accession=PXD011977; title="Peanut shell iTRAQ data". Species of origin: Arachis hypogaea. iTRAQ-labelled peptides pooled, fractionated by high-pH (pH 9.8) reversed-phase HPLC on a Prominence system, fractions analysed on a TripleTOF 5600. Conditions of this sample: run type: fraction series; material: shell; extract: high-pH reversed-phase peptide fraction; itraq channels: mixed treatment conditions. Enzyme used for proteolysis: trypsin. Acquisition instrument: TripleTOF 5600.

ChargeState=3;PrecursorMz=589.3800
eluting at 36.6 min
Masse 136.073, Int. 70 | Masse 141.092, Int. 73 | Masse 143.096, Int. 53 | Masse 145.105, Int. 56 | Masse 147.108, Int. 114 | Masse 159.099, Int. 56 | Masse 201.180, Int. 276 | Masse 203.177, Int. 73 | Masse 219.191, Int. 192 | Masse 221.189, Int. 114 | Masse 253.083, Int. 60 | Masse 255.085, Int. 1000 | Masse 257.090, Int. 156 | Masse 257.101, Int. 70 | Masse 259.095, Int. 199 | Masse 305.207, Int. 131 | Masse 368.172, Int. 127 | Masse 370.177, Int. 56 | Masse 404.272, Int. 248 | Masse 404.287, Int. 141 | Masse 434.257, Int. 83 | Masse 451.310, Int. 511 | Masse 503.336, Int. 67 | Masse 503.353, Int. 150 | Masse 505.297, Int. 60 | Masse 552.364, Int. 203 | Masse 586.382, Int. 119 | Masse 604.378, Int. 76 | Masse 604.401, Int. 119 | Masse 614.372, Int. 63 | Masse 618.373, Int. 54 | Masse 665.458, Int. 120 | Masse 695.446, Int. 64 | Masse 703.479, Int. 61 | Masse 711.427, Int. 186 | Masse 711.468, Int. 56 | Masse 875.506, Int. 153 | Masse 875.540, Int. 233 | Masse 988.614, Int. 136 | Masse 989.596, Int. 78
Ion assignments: 451.310 y1 +K(itraq8); 552.364 y2 +T; 665.458 y3 +L; 404.287 b1 +(itraq8)-V; 503.353 b2 +V; 604.401 b3 +T; 703.479 b4 +V; 875.506 b6 +DG; 988.614 b7 +I; 586.382 b3-H2O
Rank 1: (itraq8)-VVTVDGILLTK(itraq8) - 99%
Modified residues: an iTRAQ 8-plex tag on the N-terminus and an iTRAQ 8-plex tag on K11
Elemental formula: C67[13C]14H144N18[15N]2O22
Theoretical neutral mass: 1765.1174 Da
Precursor mass error: +0.4 ppm
Explained intensity: 29%
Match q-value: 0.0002
Protein match: Structural maintenance of chromosomes protein (Ahy_B02g058606, A0A445AEY8)
Species: Arachis hypogaea